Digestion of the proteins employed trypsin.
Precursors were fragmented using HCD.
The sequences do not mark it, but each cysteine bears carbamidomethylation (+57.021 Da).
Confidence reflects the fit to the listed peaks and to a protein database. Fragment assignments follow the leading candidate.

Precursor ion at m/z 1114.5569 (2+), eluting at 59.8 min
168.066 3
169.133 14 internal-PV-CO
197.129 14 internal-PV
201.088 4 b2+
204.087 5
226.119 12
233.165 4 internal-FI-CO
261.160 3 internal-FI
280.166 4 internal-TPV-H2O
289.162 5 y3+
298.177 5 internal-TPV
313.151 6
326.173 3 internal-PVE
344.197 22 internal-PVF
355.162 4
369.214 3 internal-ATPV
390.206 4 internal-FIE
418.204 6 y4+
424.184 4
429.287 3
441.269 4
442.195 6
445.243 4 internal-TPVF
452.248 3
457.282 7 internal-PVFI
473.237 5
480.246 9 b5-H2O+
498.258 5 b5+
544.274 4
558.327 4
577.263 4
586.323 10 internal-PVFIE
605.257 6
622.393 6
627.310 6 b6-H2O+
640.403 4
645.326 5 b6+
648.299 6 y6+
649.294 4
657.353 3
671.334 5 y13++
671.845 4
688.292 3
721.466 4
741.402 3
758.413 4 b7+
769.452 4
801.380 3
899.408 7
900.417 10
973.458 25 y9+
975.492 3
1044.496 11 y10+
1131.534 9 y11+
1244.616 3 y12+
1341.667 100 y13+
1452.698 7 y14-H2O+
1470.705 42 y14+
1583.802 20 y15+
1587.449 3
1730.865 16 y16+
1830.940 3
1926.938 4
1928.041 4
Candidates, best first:
1) EATPVFIEPLSAPVETEEGGR | confident, 99%
Modified residues: none | Formula: C98H154N24O35 | Precursor neutral mass: 2227.099 Da